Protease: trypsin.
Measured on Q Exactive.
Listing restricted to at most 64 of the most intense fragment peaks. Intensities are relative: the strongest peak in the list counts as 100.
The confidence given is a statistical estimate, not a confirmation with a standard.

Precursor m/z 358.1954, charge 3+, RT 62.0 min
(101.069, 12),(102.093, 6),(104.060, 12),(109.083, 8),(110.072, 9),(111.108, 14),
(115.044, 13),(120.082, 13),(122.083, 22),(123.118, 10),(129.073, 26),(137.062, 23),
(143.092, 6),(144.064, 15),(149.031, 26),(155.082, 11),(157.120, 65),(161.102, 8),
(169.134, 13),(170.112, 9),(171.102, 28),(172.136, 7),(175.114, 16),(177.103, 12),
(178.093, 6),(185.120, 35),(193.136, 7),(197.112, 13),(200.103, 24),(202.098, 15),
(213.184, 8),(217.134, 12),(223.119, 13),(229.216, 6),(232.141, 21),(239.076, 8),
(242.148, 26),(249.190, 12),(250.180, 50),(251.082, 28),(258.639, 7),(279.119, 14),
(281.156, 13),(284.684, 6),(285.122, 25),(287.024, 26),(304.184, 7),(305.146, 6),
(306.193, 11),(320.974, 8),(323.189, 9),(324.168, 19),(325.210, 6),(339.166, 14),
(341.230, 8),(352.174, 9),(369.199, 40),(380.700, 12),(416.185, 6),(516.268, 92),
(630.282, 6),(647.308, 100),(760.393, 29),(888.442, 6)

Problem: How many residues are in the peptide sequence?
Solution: A total of 10 residues.

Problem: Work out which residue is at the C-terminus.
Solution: Arginine, R.

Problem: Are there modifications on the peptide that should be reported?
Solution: No.

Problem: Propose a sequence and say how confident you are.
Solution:
1. LAGALMFHGR (99%)

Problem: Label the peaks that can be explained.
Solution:
mz,ion
232.141,y2
369.199,y3
516.268,y4
258.639,y4++
647.308,y5
760.393,y6
380.700,y6++
242.148,b3
352.174,y3-NH3
630.282,y5-NH3
200.103,internal-AGA
110.072,immonium H
120.082,immonium F

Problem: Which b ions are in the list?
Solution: b3.

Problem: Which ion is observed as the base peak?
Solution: The ion at m/z 647.308 is y5, corresponding to the last 5 residues (MFHGR), charge 1+.

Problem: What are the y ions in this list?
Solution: y2, y3, y4, y5 and y6.